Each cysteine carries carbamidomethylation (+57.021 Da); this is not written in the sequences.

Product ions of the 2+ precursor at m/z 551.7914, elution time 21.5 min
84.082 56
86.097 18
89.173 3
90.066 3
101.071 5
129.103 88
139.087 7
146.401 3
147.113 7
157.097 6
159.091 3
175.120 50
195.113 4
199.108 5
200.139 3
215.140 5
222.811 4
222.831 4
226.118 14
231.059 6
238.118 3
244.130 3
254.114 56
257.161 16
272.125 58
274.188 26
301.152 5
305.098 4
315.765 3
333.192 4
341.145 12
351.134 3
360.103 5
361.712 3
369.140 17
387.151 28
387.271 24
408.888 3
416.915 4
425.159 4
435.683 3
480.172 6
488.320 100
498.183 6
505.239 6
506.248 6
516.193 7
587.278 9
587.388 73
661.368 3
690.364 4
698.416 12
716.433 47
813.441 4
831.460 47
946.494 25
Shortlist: {"[Formyl]-KDDEVTIVR": 0.85, "none of these": 0.15}
Mods: formylation on the N-terminus; Molecular formula: C46H79N13O18; Bond coverage: 8 of 8; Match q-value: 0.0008; Species: Sordaria macrospora; Measured neutral mass: 1101.568 Da
Peak annotations:
| m/z | ion |
|---|---|
| 84.082 | Imm-K-NH3 |
| 86.097 | Imm-L/I |
| 129.103 | a1 |
| 157.097 | b1 |
| 175.120 | y1 |
| 215.140 | internal TI |
| 231.059 | internal DD |
| 244.130 | a2 |
| 254.114 | b2-H2O |
| 257.161 | y2-NH3 |
| 272.125 | b2 |
| 274.188 | y2 |
| 360.103 | internal DDE |
| 369.140 | b3-H2O |
| 387.151 | b3 |
| 387.271 | y3 |
| 488.320 | y4 |
| 498.183 | b4-H2O |
| 516.193 | b4 |
| 587.388 | y5 |
| 698.416 | y6-H2O |
| 716.433 | y6 |
| 813.441 | y7-H2O |
| 831.460 | y7 |
| 946.494 | y8 |

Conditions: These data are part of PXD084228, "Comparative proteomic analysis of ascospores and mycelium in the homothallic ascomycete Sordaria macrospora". The sample is from Sordaria macrospora. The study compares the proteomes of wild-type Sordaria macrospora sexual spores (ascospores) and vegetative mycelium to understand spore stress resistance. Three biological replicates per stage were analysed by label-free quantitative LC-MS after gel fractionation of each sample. Sample details: genotype: wild type; medium: SWG medium. The proteins were cleaved with trypsin. Fragmentation was carried out by HCD, with Q Exactive HF as the instrument.